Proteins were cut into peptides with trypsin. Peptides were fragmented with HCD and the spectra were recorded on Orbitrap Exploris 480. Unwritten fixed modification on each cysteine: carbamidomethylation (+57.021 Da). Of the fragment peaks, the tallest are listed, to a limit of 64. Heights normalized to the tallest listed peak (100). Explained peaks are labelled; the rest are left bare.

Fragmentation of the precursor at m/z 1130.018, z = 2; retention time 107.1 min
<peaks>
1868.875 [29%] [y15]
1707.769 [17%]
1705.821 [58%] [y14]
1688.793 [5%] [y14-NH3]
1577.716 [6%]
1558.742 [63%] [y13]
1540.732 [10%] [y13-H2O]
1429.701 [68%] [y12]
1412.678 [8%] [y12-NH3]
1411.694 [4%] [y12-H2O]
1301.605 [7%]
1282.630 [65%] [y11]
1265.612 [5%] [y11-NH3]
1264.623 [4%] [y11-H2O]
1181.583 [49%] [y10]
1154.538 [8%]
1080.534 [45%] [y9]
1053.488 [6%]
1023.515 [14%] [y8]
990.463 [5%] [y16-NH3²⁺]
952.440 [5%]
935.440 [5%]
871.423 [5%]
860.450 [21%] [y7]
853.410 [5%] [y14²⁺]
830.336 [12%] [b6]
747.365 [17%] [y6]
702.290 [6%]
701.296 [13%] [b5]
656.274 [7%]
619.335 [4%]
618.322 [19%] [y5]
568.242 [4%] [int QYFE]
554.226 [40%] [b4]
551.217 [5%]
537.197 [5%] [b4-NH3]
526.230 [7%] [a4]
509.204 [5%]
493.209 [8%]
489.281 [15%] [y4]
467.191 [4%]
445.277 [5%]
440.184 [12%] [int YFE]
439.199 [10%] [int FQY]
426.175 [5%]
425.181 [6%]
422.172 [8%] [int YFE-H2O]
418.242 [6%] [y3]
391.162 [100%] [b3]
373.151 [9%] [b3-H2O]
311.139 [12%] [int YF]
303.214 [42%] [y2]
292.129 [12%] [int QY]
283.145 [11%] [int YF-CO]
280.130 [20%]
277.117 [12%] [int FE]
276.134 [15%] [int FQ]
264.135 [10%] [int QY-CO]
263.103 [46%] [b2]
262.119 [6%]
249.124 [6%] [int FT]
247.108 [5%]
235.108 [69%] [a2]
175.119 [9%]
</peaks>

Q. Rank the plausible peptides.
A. DFQYFEFTTGYLEEADRK
Match confidence: high

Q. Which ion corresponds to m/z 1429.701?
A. You are looking at y12 at m/z 1429.701, which corresponds to the last 12 residues (FTTGYLEEADRK), charge 1+.

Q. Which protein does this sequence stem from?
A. Apolipophorins (A0A8R2AHC4), residues 2317 to 2334 (shared; other genes: 1).

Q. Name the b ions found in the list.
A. b2, b3, b4, b5 and b6.